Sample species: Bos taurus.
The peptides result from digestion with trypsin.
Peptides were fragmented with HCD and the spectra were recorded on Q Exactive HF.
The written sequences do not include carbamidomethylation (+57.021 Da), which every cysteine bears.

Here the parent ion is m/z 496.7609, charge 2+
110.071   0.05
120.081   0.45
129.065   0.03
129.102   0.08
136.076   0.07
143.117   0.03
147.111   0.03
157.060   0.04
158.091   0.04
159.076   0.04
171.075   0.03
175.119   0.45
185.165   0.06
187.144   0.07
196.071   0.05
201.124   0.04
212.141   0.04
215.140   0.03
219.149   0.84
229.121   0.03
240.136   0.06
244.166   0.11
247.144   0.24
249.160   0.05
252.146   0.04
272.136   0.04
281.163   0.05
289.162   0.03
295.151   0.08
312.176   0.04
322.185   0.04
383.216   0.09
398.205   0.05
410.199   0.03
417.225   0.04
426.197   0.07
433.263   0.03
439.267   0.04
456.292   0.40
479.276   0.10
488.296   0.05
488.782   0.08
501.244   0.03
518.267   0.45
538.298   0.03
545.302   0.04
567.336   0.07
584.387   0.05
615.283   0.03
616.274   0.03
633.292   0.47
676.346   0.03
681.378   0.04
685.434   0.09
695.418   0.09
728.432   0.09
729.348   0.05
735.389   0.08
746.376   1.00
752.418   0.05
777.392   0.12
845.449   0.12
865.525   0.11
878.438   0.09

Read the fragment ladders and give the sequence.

The uncharged mass of the precursor at m/z 496.7609 (2+) is 991.507 Da.

y series (read from the C-terminus; start 19.018, water plus a proton):
y1 175.119: +156.101 = R
y2 289.162: +114.043 = N
y3 417.225: +128.063 = Q
y4 518.267: +101.042 = T
y5 633.292: +115.025 = D
y6 746.376: +113.084 = L/I
y7 845.449: +99.073 = V
Last y ion to whole peptide (MH+): 147.07 = F

Matched peptide: FVIDTQNR. Calculated mass: 991.509 Da. The mass differences alone cannot distinguish L from I.

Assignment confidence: confident, 99%
Fragment assignments: 120.081 F immonium | 158.091 y1-NH3+ | 175.119 y1+ | 219.149 a2+ | 247.144 b2+ | 272.136 y2-NH3+ | 289.162 y2+ | 417.225 y3+ | 501.244 y4-NH3+ | 518.267 y4+ | 615.283 y5-H2O+ | 616.274 y5-NH3+ | 633.292 y5+ | 729.348 y6-NH3+ | 746.376 y6+ | 845.449 y7+
Likely also present: ITTMQLER (2+), giving 215.140 b2+ | 545.302 y4+ | 676.346 y5+ | 777.392 y6+ | 878.438 y7+